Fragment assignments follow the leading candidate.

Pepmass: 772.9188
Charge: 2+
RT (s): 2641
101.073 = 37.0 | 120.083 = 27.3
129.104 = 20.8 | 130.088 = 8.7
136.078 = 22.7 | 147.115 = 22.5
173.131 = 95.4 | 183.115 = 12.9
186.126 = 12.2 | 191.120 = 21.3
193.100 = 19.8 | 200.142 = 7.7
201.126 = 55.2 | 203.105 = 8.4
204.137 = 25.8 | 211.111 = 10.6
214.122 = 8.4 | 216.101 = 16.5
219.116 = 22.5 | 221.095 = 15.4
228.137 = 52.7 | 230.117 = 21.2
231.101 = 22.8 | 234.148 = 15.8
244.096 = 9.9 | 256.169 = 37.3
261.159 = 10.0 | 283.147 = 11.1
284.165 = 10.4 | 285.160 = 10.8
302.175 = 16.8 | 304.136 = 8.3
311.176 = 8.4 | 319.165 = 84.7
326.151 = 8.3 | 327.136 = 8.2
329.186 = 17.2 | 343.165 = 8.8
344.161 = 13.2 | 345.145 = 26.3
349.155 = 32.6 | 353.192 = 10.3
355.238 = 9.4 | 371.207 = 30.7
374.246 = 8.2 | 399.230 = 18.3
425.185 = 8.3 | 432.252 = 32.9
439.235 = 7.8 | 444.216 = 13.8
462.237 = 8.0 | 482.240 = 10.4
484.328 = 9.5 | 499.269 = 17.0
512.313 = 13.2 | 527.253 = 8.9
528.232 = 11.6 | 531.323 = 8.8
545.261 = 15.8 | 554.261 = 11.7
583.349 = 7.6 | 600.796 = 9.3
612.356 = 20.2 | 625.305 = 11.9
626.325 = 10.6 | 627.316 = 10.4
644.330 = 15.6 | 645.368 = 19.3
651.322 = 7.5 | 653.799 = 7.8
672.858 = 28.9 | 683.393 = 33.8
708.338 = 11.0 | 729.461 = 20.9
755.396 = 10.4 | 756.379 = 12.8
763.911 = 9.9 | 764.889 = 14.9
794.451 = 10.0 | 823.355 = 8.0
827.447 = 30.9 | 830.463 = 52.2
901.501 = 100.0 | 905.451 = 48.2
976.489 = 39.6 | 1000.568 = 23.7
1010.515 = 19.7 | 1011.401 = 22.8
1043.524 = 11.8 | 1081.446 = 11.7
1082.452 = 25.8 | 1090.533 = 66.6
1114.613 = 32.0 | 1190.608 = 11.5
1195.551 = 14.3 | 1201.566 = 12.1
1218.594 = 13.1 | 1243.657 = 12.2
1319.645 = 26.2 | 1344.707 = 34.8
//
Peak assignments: 147.115 -> y1 | 234.148 -> y2 | 371.207 -> y3 | 499.269 -> y4 | 612.356 -> y5 | 683.393 -> y6 | 830.463 -> y7 | 901.501 -> y8 | 1000.568 -> y9 | 1114.613 -> y10 | 1243.657 -> y11 | 1344.707 -> y12 | 672.858 -> y12^2 | 201.126 -> b2 | 302.175 -> b3 | 545.261 -> b5 | 644.330 -> b6 | 129.104 -> y1-H2O | 130.088 -> y1-NH3 | 482.240 -> y4-NH3 | 183.115 -> b2-H2O | 284.165 -> b3-H2O | 527.253 -> b5-H2O | 528.232 -> b5-NH3 | 626.325 -> b6-H2O | 173.131 -> a2 | 763.911 -> prec-H2O^2 | 285.160 -> internal NVA | 327.136 -> internal TEN-H2O | 343.165 -> internal ENV | 345.145 -> internal TEN | 444.216 -> internal VTEN | 101.073 -> imm Q | 120.083 -> imm F
Assignment: TVTENVAFALQHSK
Match confidence: 0.99
Elemental formula: C68H109N19O22
Calculated mass: 1543.7995 Da
Matched intensity: 42%

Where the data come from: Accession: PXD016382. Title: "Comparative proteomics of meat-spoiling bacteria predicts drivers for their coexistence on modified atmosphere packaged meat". Experimental condition: material: bacterial cells; medium: meat simulation medium; time: exponential growth phase. Digestion enzyme: trypsin. Instrument used: Q Exactive HF-X. Fragmentation used: HCD.